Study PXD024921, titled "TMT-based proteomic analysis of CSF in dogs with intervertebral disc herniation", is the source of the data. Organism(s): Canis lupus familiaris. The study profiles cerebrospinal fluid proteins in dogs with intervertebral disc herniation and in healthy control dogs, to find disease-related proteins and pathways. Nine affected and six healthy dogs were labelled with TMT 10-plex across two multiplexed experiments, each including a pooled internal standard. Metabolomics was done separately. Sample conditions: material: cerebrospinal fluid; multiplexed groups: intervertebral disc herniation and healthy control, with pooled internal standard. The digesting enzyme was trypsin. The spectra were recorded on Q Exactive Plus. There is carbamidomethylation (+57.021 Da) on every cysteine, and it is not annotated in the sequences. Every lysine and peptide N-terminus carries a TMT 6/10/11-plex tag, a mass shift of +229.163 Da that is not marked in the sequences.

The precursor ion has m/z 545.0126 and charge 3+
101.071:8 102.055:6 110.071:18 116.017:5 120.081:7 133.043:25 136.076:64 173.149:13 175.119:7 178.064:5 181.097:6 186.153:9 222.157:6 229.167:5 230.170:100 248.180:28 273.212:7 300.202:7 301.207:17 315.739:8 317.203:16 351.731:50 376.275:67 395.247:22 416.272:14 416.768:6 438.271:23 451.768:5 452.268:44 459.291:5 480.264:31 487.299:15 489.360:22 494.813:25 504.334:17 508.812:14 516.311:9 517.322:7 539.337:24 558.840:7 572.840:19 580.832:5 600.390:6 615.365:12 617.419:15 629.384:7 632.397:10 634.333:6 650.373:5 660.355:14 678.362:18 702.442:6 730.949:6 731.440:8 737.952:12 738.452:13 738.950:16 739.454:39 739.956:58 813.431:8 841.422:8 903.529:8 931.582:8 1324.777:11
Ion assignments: Imm-Q 101.07, intact tag 230.17, b2++ 351.73, y1 376.28, b3++ 395.25, b4++ 452.27, y2 489.36, b5++ 508.81, parent-NH3+++ 539.34, b6++ 572.84, y3-NH3 600.39, y3 617.42, b7++ 629.38, b4 903.53, y6 931.58
Peptide call: KDSNIQLK
Estimated confidence: 99%
Competing matches: none
Modifications: only the fixed ones
Elemental formula: C64[13C]12H132N15[15N]3O20
Precursor mass error: -1.2 ppm
Cleavages seen: 6 of 7
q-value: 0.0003
Neutral mass: 1632.016 Da